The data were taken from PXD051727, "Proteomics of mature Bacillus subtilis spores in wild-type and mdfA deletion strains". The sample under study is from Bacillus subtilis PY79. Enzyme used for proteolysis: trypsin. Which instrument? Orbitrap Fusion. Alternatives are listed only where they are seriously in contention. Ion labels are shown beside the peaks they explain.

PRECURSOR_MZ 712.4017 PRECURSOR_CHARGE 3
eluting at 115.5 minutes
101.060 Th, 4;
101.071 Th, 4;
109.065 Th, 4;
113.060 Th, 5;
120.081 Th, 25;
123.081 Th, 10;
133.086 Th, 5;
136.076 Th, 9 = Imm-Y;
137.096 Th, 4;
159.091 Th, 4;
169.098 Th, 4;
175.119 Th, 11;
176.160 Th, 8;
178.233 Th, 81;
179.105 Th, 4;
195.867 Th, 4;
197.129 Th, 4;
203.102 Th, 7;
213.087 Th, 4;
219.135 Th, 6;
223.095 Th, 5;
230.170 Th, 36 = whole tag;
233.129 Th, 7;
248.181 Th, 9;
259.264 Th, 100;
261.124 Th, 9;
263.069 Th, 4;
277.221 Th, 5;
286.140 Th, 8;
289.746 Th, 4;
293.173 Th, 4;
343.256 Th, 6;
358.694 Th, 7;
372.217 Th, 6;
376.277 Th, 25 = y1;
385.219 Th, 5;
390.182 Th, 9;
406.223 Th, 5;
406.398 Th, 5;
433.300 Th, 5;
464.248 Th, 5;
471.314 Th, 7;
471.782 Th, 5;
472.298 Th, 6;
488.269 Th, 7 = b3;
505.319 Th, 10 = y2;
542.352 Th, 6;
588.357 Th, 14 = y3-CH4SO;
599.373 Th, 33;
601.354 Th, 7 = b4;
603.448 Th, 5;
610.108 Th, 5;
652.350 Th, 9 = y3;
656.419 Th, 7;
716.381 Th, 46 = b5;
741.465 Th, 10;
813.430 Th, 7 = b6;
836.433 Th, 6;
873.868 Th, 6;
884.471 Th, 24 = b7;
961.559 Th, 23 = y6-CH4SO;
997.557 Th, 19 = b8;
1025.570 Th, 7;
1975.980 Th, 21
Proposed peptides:
1) [+229.1629]-SGNIDPALIPYIM[+15.9949]EK[+229.1629], almost certain, 99%
Modifications: a TMT 6/10/11-plex tag on the N-terminus, oxidation on M13 and a TMT 6/10/11-plex tag on K15
Molecular formula: C91[13C]8H161N19[15N]2O28S
Monoisotopic mass: 2134.1750 Da
Share of listed intensity explained: 31%
Bonds covered: 9 of 14
Protein: Acetate kinase (ackA, P37877)
Residues: 240-254
Taxon: Bacillus subtilis
Precursor neutral mass: 2134.183 Da
Order not shown by the fragments: S1-N3, I9-I12